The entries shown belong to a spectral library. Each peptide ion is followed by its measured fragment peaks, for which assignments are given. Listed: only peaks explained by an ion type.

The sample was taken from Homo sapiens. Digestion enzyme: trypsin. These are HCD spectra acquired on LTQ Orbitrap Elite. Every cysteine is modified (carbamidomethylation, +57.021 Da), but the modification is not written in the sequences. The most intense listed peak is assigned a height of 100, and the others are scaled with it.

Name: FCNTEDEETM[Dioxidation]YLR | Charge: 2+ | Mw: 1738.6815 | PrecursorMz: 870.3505
ProductMz	rel. int.	ion
120.081	100	imm. F
133.043	7	imm. C(cam)
136.076	20	imm. Y
175.119	38	y1
280.112	14	a2
288.203	19	y2
308.106	48	b2
327.129	4	internal-NTE-18
345.140	3	internal-NTE
358.118	4	internal-CNT-18
376.129	5	internal-CNT
422.150	7	b3
451.269	11	y3
523.196	6	b4
614.295	4	y4
715.345	9	y5
844.394	8	y6
973.431	13	y7
1070.453	4	y8-18
1088.459	19	y8
1217.502	14	y9
1318.552	10	y10
1415.571	7	y11-17
1432.589	17	y11
Match probability: 90%